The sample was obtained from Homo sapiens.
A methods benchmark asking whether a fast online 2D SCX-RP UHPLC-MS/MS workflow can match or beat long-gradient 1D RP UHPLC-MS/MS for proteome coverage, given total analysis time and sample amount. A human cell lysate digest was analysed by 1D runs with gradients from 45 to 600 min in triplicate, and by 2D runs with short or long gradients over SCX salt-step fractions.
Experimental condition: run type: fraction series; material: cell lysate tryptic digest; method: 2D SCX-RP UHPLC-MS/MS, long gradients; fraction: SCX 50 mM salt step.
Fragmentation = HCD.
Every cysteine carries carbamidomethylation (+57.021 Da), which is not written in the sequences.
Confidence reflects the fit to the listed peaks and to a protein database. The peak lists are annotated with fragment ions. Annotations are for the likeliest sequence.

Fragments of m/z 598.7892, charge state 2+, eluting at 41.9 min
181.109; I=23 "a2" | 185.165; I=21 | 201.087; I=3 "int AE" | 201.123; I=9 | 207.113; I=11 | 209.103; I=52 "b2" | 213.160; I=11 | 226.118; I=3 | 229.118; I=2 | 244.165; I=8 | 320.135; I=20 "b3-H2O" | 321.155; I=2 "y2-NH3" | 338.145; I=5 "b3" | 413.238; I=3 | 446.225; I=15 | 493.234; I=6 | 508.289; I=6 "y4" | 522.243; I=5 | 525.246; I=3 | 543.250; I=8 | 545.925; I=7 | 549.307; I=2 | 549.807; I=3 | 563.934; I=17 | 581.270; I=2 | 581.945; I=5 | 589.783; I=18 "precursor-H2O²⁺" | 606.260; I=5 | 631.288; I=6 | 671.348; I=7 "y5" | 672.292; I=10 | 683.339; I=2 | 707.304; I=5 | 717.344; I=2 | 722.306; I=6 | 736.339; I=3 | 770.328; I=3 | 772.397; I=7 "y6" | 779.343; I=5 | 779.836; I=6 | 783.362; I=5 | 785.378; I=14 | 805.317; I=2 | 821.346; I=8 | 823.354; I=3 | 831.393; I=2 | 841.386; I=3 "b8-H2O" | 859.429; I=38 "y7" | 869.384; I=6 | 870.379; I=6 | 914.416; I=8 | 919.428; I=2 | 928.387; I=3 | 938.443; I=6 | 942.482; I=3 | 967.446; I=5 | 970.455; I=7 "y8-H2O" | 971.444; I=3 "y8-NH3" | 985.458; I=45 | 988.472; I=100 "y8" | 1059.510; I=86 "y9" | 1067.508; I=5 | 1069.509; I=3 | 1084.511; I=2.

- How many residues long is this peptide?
  10 residues in total.

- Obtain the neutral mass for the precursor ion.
  By the relation M = (m/z − 1.00728) × 2, M is 1195.564 Da.

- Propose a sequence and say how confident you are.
  HAESTYGLYR, probability 0.99

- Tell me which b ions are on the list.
  b2 and b3.

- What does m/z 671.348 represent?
  That peak, m/z 671.348, is y5: the last 5 residues (YGLYR), charge 1+.

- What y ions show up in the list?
  y4, y5, y6, y7, y8 and y9.